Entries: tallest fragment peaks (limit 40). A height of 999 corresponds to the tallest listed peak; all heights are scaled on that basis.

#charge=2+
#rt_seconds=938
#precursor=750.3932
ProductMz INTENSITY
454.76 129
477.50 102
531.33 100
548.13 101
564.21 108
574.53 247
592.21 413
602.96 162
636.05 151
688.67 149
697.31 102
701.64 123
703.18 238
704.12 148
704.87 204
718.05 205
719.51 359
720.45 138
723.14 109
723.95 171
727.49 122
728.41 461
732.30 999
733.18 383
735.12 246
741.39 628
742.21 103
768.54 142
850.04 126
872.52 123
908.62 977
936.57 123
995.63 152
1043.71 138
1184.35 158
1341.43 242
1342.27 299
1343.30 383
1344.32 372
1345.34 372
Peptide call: [+229.1629]-SSTSPC[+57.0215]STSK[+229.1629]
Probability correct: 0.90
Other possibilities: none found
Modifications: a TMT 6/10/11-plex tag on the N-terminus, carbamidomethylation on C6 and a TMT 6/10/11-plex tag on K10 | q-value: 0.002 | From protein: Nuclear receptor corepressor 1 (Ncor1, Q60974) | Residues: 1001-1010 | Observed mass: 1498.772 Da | Order not fixed by the main ion series: S1-T3, P5-S7, T8-K10
Assignments:
mz,ion
454.76,y6++
477.50,a3
564.21,y3 or a4
574.53,b4-H2O
592.21,b4 or y9++
741.39,parent-H2O++
908.62,y6
936.57,b7
995.63,y7

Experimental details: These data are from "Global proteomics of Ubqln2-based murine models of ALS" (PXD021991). The study's record names Homo sapiens and Mus musculus. Experimental condition: material: hippocampus; tmt channels: Ubqln2 knockout and wild type littermates mixed; method: TMT10-plex SPS-MS3, Orbitrap Fusion; fraction: 3. Digest: trypsin. The data were collected using CID fragmentation. The fragment scans are low resolution (about ±0.5 m/z).